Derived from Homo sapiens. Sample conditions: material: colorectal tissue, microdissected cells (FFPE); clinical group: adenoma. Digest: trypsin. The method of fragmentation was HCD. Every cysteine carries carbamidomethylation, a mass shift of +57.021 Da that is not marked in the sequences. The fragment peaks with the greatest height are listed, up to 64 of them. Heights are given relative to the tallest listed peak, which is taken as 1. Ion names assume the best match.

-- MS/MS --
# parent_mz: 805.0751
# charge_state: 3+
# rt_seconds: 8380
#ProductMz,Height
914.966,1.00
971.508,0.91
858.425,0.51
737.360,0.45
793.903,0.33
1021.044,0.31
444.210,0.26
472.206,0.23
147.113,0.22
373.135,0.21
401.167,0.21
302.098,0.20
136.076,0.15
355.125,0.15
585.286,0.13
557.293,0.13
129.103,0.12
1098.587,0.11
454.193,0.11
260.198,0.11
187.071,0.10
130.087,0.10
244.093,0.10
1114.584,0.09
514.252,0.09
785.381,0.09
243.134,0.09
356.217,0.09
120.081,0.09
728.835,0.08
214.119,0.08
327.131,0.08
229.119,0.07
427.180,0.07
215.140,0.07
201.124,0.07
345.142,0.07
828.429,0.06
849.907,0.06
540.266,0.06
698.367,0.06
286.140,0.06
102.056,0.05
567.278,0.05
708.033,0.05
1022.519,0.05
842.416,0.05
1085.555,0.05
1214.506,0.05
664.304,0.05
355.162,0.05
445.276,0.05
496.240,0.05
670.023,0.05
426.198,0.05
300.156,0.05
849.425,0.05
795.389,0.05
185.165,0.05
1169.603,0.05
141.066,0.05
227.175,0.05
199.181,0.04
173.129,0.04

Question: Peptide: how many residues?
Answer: 22 residues long.

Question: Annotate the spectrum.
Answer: 147.113 -> y1, 260.198 -> y2, 445.276 -> y4, 737.360 -> y13++, 793.903 -> y14++, 858.425 -> y15++, 914.966 -> y16++, 971.508 -> y17++, 1021.044 -> y18++, 1085.555 -> y19++, 187.071 -> b2, 244.093 -> b3, 373.135 -> b4, 472.206 -> b5, 585.286 -> b6, 698.367 -> b7, 129.103 -> y1-H2O, 130.087 -> y1-NH3, 557.293 -> y5-NH3, 785.381 -> y14-NH3++, 849.425 -> y15-H2O++, 849.907 -> y15-NH3++, 355.125 -> b4-H2O, 454.193 -> b5-H2O, 567.278 -> b6-H2O, 345.142 -> a4, 444.210 -> a5, 199.181 -> int II-CO, 201.124 -> int EV-CO, 215.140 -> int IE-CO, 227.175 -> int II, 229.119 -> int EV, 243.134 -> int IE, 286.140 -> int GEV, 302.098 -> int N(deam)GE, 356.217 -> int IIE, 401.167 -> int N(deam)GEV, 102.056 -> imm E

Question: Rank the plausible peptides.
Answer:
1) AN(deam)GEVIIEIPTRACEGQENAIK, confident

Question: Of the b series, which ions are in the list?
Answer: b2, b3, b4, b5, b6 and b7.

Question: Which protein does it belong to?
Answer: Neuroendocrine convertase 1 (PCSK1, P29120), residues 481 to 502.

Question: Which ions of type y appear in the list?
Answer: y1, y2, y4, y13, y14, y15, y16, y17, y18 and y19.

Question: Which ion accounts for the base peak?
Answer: Identity of m/z 914.966: y16++ - the last 16 residues (IEIPTRACEGQENAIK), charge 2+.